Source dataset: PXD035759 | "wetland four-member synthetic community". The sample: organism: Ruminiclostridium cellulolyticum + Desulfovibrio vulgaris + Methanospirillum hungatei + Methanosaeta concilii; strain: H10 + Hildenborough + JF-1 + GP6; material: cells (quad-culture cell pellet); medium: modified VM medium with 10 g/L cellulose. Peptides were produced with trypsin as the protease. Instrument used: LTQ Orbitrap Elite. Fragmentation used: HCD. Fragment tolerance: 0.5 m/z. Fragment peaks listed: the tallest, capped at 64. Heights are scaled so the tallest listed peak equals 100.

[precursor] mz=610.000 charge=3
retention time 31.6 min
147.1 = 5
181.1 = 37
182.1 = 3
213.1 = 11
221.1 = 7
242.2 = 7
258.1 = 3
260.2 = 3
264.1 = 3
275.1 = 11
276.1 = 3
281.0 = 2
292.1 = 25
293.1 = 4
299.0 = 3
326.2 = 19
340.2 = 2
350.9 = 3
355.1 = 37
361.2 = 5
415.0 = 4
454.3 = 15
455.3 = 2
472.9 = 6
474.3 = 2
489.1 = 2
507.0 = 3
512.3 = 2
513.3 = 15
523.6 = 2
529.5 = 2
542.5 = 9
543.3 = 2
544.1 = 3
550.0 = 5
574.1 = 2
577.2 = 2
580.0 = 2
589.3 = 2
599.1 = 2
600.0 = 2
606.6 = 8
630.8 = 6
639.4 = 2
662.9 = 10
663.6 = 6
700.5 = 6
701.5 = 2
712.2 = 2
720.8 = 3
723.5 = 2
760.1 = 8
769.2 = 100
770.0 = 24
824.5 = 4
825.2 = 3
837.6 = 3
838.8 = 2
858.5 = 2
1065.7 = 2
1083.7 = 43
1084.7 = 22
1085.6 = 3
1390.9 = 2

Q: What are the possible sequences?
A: YQPDLKPQGTPEITIK, 0.99

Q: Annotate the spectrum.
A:
147.1  y(1)
181.1  y(3)(2+)
242.2  y(2)-H2O
260.2  y(2)
264.1  a(2)
275.1  b(2)-NH3
292.1  b(2)
350.9  y(6)(2+)
474.3  y(4)
513.3  y(14)(3+)
542.5  y(10)(2+)
606.6  y(11)(2+)
662.9  y(12)(2+)
700.5  y(6)
701.5  y(6)+i
760.1  y(14)-H2O(2+)
769.2  y(14)(2+)
858.5  y(8)
1065.7  y(10)-H2O
1083.7  y(10)
1084.7  y(10)+i

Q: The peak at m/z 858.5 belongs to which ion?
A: Identity of m/z 858.5: y(8) - the last 8 residues (GTPEITIK), charge 1+.

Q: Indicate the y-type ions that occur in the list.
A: y1, y2, y3, y4, y6, y8, y10, y11, y12 and y14.